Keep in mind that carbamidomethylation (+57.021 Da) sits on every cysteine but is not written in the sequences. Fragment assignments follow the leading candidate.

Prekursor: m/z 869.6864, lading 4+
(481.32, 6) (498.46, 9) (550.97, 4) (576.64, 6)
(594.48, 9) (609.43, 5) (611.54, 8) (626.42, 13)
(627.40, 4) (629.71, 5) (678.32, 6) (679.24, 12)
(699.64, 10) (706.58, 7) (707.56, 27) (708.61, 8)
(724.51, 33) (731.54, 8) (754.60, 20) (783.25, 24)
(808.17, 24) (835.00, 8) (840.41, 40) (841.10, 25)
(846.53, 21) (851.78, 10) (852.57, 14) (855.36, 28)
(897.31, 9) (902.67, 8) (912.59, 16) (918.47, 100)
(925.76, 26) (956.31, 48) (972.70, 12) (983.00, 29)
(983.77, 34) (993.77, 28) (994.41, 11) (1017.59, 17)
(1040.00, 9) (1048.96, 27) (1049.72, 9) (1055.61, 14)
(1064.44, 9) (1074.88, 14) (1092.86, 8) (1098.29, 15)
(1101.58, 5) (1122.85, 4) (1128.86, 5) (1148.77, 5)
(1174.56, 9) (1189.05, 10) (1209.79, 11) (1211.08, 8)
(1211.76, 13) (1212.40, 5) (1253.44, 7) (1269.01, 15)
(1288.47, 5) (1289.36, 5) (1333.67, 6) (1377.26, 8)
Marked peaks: 498.46 is y4 or b6, 550.97 is y9^2, 594.48 is b7-17, 609.43 is y5-17, 611.54 is b7, 626.42 is y5, 627.40 is y5 M+1, 699.64 is y18^3, 706.58 is b8-18, 707.56 is b8-17, 708.61 is b8-17 M+1, 724.51 is b8, 754.60 is y6, 783.25 is y13^2, 808.17 is y21^3, 840.41 is y14^2 or y22-18^3, 846.53 is y22^3, 897.31 is y15^2, 918.47 is y24^3, 925.76 is y16^2, 972.70 is y8, 983.00 is y17^2, 993.77 is y26^3, 1017.59 is y27^3, 1055.61 is b11, 1064.44 is b21^2, 1189.05 is b23^2, 1211.08 is y21^2, 1269.01 is y22^2, 1288.47 is b25^2
Peptide call: GAANLALISEDPDLMDGIDSQK[Label:13C(6)15N(2)]LQAFQQQNAR[Label:13C(6)15N(4)], 99%
Modifications: a heavy SILAC label on K22 and a heavy SILAC label on R32; Formula: C134[13C]12H237N37[15N]6O52S; Theoretical neutral mass: 3474.7168 Da; Mass error: -0.1 ppm; Matched intensity: 57%; Backbone bonds with an ion: 17 of 31; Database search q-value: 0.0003; Protein match: Aminopeptidase PepS (pepS, A0A0H3K9D2); Location: 100-131; Stretches of unproven order: G1-L5, S9-E10, P12-L14, I18-D19, S20-Q21, K22-L23, Q28-R32

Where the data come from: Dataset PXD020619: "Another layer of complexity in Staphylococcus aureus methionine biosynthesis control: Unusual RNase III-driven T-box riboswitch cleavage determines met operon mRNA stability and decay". The sample was sourced from Staphylococcus aureus subsp. aureus str. Newman. Experimental condition: strain: Newman; material: cells; medium: chemically defined medium without methionine; treatment: methionine addition after methionine deprivation; dose: 10 mM methionine. Peptides were generated by digestion with trypsin. Fragment m/z values are accurate only to about 0.5.